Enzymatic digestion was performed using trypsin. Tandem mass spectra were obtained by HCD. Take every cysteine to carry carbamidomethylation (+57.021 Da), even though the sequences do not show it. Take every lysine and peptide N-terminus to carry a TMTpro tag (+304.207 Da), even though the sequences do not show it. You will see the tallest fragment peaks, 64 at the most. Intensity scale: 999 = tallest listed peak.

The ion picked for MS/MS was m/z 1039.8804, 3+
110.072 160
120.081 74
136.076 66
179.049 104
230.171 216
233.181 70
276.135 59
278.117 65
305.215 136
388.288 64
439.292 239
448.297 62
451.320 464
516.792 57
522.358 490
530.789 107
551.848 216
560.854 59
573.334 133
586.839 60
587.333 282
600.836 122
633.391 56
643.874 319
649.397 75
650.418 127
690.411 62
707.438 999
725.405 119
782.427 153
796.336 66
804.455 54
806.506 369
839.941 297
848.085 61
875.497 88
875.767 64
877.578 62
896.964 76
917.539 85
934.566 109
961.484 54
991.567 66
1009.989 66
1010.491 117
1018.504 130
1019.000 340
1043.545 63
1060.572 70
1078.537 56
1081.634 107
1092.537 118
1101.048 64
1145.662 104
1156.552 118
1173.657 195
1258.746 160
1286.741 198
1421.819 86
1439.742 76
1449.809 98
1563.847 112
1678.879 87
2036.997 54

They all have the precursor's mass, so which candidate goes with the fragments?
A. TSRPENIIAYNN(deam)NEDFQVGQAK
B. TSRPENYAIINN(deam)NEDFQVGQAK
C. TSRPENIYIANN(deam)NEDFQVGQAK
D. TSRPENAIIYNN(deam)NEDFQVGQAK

Option D: TSRPENAIIYNN(deam)NEDFQVGQAK. The counts of b and y ions that match are 24 for A, 22 for B, 22 for C and 28 for D.

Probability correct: 0.99
Fragment ions: imm F at 120.081; imm Y at 136.076; internal FQ at 276.135; intact tag at 305.215; y1 at 451.320; y2 at 522.358; b7^2+ at 530.789; b8^2+ at 587.333; y3-NH3 at 633.391; b9^2+ at 643.874; b3 at 649.397; y3 at 650.418; y4-NH3 at 690.411; y4 at 707.438; b10^2+ at 725.405; b11^2+ at 782.427; y5 at 806.506; b12^2+ at 839.941; b5 at 875.497; b13^2+ at 896.964; y6-NH3 at 917.539; y6 at 934.566; b14^2+ at 961.484; b15-H2O^2+ at 1009.989; b15-NH3^2+ at 1010.491; b15^2+ at 1019.000; b7-NH3 at 1043.545; b7 at 1060.572; y7 at 1081.634; b16^2+ at 1092.537; a8 at 1145.662; b17^2+ at 1156.552; b8 at 1173.657; a9 at 1258.746; b9 at 1286.741; a10 at 1421.819; y10 at 1439.742; b10 at 1449.809; b11 at 1563.847; b12 at 1678.879; b15 at 2036.997